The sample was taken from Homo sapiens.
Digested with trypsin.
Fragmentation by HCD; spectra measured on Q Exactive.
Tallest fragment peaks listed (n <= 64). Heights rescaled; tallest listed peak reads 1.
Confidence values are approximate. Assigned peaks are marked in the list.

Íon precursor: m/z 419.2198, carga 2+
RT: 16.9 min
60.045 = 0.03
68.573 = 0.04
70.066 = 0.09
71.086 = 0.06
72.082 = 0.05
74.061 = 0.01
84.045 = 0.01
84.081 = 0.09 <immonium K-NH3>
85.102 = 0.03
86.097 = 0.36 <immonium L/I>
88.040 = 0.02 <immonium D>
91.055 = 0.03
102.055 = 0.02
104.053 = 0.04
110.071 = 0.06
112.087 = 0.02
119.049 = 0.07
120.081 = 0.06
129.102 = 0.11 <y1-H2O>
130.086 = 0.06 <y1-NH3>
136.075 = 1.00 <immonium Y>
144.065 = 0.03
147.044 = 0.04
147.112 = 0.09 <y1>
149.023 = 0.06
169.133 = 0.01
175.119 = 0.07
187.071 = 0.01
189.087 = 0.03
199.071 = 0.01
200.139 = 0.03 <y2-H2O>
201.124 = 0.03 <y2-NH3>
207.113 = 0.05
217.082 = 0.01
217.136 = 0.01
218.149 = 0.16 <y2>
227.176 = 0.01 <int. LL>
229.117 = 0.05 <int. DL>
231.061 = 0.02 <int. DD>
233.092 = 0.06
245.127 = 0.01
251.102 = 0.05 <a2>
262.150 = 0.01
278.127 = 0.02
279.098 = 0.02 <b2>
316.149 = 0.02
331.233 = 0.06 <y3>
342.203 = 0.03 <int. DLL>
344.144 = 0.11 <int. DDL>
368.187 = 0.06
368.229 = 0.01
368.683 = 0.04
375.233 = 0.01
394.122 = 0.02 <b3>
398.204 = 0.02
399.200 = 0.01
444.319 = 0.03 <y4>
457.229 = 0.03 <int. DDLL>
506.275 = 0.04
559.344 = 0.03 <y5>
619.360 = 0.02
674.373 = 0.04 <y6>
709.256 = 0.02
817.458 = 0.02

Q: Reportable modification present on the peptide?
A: No, nothing to report.

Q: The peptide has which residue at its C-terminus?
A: Lysine, i.e. K.

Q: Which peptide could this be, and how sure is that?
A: YDDLLAK
Assignment confidence: 99%

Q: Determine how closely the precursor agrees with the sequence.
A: From the calculated m/z, 419.2213, an error of -3.5 ppm follows.

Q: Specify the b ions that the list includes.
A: b2 and b3.

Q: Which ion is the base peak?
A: The signal at m/z 136.075 corresponds to immonium Y, namely the immonium ion of tyrosine.

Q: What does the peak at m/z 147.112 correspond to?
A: m/z 147.112, ion y1, the last residue (K), charge 1+.